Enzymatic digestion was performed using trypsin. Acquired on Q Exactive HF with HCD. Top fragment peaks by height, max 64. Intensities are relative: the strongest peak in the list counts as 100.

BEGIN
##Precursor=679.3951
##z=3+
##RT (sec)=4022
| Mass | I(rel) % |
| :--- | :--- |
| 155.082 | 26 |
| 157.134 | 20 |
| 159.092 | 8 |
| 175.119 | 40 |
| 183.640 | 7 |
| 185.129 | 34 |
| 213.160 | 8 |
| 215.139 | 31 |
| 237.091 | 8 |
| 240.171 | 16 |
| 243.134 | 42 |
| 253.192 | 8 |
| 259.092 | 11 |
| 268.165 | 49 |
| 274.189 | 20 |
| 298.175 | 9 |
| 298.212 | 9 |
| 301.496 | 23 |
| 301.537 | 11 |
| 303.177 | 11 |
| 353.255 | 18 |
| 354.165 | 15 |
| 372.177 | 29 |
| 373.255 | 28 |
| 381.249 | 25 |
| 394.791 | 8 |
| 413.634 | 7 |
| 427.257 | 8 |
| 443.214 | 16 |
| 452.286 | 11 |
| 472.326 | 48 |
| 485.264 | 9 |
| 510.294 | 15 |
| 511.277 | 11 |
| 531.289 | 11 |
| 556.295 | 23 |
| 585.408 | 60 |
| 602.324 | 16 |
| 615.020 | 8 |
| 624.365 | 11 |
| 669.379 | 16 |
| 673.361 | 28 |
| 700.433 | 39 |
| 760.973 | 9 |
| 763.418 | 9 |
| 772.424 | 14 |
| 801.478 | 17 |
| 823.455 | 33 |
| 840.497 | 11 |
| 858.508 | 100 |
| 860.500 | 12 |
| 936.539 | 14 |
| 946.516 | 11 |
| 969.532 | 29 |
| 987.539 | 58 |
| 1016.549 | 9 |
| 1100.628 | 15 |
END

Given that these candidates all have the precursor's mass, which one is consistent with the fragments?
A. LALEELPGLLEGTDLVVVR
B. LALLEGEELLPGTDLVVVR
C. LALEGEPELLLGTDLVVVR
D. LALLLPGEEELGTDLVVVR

A; LALEELPGLLEGTDLVVVR.

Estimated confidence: secure, 99%
Identified fragments: y8 (858.51), y5 (585.41), y9 (987.54), LPG internal (268.17), y4 (472.33), LE internal (243.13), y1 (175.12), y6 (700.43), b2 (185.13), b8 (823.46), LE-CO internal (215.14), LEE internal (372.18), y9-H2O (969.53), y3 (373.26), PG internal (155.08), LPGL internal (381.25), b5 (556.30), a2 (157.13), y2 (274.19), y7 (801.48), b6 (669.38), ALEE internal (443.21), PGLLE internal (510.29), y10 (1100.63), LEE-H2O internal (354.17), b9 (936.54), y8-H2O (840.50), EE internal (259.09), b3 (298.21), y9-H2O++ (485.26), b4 (427.26), LV internal (213.16)